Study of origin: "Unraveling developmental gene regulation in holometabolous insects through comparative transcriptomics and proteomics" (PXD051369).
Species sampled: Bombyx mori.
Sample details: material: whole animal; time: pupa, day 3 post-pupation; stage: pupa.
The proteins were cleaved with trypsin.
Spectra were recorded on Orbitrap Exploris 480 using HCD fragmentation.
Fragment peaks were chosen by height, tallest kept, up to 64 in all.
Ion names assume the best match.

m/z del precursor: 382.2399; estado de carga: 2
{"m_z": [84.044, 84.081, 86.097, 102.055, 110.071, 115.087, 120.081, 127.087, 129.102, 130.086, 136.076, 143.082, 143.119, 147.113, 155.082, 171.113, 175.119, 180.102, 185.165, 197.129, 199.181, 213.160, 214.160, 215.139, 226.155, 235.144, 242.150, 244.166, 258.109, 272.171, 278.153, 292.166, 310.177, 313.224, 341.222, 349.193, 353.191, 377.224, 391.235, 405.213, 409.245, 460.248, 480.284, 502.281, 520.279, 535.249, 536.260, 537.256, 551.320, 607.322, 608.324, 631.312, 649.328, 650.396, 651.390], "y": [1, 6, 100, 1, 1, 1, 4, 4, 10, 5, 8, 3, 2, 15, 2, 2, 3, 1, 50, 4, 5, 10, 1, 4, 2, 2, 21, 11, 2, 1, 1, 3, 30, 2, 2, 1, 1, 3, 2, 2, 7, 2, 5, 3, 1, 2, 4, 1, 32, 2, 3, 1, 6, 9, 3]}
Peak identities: imm. K-17 (84.081) | imm. L/I (86.097) | internal AA-28 (115.087) | y1-18 (129.102) | y1-17 (130.086) | imm. Y (136.076) | internal AA (143.082) | internal VA-28 (143.119) | y1 (147.113) | internal VA (171.113) | a2 (185.165) | b2 (213.160) | internal VAA (242.150) | y2-18 (292.166) | y2 (310.177) | internal VAAV (341.222) | y3-18 (391.235) | internal AAVY (405.213) | y3 (409.245) | y4 (480.284) | y5 (551.320)
Best candidate: LVAAVYK, 99%
Molecular formula: C37H62N8O9; Precursor mass error: +1.7 ppm; Backbone bonds with an ion: 5 of 6; Source protein: Citrate synthase (101737646, A0A8R1WJA5); Position in protein: 378-384; Organism: Bombyx mori; Neutral mass: 762.465 Da; Residues whose order the peaks leave open: L1-V2